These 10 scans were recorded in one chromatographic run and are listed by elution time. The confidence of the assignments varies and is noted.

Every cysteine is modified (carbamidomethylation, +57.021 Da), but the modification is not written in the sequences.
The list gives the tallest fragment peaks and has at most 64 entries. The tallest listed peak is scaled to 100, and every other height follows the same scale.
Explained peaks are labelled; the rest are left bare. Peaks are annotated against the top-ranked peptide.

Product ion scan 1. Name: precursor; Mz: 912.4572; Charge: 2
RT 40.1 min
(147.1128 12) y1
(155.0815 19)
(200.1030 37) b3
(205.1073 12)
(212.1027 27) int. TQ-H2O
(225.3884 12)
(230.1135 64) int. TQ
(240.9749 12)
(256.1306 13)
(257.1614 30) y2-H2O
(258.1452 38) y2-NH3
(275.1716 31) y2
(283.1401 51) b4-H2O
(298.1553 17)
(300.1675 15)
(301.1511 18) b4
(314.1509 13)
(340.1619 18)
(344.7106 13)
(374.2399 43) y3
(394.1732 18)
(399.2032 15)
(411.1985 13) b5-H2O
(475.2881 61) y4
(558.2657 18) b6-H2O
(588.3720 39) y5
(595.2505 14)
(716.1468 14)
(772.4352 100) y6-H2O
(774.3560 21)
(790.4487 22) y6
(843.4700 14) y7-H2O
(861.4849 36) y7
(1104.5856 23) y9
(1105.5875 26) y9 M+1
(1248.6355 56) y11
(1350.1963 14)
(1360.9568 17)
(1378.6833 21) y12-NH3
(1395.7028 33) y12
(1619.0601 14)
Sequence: AGATQFGSGWAW[+15.9949]LTVQK
Conf.: 90%

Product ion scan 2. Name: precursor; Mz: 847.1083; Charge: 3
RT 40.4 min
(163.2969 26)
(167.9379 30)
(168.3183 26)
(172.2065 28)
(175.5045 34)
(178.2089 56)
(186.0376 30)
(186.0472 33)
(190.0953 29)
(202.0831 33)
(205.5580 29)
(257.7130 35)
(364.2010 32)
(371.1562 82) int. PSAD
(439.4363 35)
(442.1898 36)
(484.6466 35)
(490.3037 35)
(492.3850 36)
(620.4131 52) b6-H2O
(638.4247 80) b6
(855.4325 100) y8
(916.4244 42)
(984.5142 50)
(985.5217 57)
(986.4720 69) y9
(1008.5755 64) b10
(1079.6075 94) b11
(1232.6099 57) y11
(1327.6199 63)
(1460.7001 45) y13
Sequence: [+26.0157]-KVIISAPSADAPMFVMGVNHETAK
Conf.: 35%
Other contenders: something unlisted (65%)

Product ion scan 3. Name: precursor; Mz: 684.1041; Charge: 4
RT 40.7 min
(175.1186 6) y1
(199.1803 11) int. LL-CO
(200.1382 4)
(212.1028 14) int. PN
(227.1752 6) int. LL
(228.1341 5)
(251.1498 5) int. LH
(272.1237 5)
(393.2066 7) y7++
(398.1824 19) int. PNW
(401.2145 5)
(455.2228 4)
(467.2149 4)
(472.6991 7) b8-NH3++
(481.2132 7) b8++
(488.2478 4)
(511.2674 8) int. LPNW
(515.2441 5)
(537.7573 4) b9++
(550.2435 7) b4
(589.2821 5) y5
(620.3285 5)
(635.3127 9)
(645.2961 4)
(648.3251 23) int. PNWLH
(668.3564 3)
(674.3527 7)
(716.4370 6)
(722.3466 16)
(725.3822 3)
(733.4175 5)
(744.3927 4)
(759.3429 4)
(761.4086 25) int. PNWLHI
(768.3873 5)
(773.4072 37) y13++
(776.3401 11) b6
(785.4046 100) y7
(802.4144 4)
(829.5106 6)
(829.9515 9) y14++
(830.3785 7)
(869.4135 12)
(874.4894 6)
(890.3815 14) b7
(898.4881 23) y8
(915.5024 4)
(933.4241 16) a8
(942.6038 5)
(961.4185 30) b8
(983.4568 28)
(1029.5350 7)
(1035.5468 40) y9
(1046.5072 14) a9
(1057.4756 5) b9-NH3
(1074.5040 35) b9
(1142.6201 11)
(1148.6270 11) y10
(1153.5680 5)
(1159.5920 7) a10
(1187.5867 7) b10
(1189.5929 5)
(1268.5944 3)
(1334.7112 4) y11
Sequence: MFRDPENALLPNWLHIPVGYHGR isolated at M+1
Conf.: 99%

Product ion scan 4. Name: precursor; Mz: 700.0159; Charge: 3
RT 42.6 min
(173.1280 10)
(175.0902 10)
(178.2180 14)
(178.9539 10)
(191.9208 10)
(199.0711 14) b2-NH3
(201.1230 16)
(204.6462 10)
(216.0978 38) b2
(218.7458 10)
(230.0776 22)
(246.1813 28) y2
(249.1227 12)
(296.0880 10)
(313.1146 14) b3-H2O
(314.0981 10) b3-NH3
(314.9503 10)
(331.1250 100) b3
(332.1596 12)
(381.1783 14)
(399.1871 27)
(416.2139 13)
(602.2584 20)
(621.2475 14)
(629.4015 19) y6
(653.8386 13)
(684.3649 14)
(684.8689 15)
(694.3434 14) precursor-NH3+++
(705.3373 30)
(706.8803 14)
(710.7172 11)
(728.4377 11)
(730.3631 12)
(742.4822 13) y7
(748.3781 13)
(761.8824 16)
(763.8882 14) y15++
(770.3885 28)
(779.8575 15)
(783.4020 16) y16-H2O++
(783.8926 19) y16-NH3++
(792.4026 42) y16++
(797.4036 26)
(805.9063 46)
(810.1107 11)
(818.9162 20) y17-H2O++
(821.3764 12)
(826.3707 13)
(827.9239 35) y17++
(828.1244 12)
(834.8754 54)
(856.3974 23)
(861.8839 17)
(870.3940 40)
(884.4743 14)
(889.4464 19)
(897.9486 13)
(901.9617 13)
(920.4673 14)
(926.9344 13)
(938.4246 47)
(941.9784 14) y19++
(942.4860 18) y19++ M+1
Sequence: TNDLAGDGTTTATVLAQAIVK with a calcium ion in place of two protons (+37.947 Da); the site is not settled
Conf.: 40%
Other contenders: something unlisted (60%)

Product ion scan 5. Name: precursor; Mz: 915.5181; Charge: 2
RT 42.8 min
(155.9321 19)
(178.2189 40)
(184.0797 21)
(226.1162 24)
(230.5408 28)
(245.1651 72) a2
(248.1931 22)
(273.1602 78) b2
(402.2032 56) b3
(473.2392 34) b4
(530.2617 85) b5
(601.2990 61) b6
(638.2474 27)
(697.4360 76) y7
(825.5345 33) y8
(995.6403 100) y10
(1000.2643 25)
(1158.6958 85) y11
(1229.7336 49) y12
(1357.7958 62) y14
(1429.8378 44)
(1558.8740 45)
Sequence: [+26.0157]-VFEAGAAYGIKPIGLAAR
Conf.: 90%

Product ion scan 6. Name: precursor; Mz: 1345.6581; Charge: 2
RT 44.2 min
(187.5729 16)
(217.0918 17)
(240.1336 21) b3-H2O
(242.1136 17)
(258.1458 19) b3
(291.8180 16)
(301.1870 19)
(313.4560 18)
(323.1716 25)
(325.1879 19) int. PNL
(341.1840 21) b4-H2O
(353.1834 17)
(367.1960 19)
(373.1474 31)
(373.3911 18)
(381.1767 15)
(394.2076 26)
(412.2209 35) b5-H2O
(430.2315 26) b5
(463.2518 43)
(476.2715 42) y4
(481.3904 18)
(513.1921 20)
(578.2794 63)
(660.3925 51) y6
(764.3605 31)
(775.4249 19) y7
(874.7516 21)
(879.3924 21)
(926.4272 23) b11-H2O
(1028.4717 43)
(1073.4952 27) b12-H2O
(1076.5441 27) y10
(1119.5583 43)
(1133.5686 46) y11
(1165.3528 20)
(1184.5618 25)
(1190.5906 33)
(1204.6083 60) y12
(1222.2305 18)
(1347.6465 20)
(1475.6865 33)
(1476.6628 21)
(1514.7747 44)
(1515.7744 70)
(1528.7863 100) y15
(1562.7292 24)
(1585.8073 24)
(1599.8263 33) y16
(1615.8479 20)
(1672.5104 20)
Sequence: GLSTAVGDEGGFAPNLAGGTE[+14.0157]DALDTIK
Conf.: 35%
Other contenders: something unlisted (65%)

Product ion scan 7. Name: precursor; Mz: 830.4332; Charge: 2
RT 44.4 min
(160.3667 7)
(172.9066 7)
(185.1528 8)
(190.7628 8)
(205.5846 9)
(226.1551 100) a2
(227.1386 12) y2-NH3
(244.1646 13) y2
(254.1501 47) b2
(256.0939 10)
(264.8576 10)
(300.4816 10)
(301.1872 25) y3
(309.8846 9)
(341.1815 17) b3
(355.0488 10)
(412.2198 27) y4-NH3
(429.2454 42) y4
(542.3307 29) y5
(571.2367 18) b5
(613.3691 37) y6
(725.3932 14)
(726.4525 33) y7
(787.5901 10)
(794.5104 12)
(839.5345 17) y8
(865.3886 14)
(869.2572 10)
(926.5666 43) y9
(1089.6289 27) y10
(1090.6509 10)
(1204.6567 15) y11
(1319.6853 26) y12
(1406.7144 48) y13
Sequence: [+26.0157]-NLSDDYSLLAIQGPK
Conf.: 85%
Other contenders: something unlisted (15%)

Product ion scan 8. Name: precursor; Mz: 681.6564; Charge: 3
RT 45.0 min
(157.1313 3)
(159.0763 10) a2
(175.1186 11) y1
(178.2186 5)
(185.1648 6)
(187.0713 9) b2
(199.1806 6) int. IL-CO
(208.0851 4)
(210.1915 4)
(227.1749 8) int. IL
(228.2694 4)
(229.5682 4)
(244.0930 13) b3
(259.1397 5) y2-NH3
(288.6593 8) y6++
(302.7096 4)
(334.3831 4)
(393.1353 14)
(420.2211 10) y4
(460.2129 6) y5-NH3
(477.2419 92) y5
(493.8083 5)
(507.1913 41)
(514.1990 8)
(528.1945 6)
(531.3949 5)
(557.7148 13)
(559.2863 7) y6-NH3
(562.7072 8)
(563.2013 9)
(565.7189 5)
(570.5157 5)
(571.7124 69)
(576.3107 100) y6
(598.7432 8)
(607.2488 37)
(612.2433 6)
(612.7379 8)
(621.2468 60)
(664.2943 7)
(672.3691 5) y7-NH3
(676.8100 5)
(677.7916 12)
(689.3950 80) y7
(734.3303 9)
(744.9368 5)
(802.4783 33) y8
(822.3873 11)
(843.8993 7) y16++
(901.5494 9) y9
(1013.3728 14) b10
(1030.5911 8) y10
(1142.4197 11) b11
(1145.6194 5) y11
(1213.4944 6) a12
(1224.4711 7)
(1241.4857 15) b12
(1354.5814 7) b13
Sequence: DAGLSTSDIDEVILVGGSTR, carrying a calcium ion in place of two protons (+37.947 Da) at an undetermined site
Conf.: 90%

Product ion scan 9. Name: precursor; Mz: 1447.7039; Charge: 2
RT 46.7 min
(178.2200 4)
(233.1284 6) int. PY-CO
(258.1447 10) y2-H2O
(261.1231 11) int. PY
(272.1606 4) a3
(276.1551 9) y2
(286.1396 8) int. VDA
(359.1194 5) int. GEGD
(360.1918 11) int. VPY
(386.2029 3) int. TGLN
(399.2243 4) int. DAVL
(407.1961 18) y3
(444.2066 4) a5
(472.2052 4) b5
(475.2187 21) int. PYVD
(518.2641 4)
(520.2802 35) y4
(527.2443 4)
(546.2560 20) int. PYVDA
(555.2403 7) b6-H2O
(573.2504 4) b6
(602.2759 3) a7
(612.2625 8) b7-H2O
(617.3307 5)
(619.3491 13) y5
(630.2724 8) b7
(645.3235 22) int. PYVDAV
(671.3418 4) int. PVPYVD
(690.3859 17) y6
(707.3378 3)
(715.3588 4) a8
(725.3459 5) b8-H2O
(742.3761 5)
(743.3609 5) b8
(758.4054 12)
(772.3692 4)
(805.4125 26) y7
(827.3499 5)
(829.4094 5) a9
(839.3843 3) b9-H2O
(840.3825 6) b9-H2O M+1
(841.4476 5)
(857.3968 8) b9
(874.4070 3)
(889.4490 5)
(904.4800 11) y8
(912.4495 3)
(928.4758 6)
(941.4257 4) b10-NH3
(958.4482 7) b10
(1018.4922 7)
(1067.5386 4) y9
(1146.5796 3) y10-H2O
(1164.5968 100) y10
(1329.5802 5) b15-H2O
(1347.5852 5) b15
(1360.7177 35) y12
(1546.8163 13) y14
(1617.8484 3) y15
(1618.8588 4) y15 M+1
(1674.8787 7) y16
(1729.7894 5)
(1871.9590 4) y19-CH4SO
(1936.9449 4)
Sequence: IGEGDTGLNTGGM[+15.9949]GAVSPVPYVDAVLMEK isolated at M+1
Conf.: 99%

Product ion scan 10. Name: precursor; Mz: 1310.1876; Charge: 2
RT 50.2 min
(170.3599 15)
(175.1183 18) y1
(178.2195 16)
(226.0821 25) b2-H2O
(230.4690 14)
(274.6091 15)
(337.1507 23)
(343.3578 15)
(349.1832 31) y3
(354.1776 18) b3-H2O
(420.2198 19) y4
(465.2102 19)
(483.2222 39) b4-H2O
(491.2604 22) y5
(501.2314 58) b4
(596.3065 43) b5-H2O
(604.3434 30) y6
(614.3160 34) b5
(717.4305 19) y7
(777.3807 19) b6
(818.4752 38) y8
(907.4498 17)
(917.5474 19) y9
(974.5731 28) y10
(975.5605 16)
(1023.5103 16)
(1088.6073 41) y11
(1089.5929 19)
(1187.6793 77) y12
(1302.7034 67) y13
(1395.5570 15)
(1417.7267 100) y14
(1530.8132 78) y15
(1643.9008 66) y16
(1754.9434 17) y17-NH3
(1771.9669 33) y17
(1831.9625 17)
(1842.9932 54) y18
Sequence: [+42.0106]-SNKEIYAQLIDDVNGVTILAASSR
Conf.: 80%
Other contenders: SNK[+42.0106]EIYAQLIDDVNGVTILAASSR (5%)
The doubt is over which residue is modified.

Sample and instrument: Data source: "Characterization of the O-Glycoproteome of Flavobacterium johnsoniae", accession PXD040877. Origin (species): Flavobacterium johnsoniae UW101. Sample details: strain: UW101; extract: SDS-PAGE gel bands, trypsin digest. enzyme=trypsin. What were the spectra measured on? Orbitrap Fusion Lumos.